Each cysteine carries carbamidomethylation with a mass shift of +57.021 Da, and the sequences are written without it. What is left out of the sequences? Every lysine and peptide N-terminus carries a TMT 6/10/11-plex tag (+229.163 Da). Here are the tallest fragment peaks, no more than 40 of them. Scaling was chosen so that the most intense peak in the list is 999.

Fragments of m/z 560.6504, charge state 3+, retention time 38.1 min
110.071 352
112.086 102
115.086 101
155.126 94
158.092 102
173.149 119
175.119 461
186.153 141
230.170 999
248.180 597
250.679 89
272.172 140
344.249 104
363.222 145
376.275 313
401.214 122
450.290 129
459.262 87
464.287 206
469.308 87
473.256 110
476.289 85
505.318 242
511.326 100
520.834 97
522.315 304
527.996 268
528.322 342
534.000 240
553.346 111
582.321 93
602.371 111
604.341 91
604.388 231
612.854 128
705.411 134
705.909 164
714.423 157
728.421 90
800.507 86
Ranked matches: {"RRNS[Phospho]GPVVEK": 0.99}
Mods: phosphorylation on S4
Formula: C63[13C]8H125N20[15N]2O22P
Calculated mass: 1678.9285 Da
Matched intensity: 31%
Source protein: Interstitial collagenase (MMP1, P03956)
Species: Homo sapiens
Neutral mass: 1678.929 Da
Order taken from the database: R1-G5, P6-V7
Fragment matches:
tag ion: 230.170
y1+: 376.275
parent-H3PO4+++: 527.996
y2+: 505.318
y3+: 604.388
b4-H3PO4++: 363.222
imm. R-NH3: 112.086
y5+: 800.507

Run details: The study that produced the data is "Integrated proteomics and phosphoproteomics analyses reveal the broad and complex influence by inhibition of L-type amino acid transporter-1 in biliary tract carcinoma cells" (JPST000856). The origin of the sample is Homo sapiens. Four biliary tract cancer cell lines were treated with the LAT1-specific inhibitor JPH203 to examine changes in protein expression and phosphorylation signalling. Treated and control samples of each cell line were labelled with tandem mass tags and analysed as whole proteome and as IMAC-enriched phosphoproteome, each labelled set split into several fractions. Sample conditions: strain: HuCCT1; material: biliary tract cancer cells; extract: IMAC phosphopeptide enrichment. The digest was prepared with trypsin. Instrument of acquisition: Q Exactive.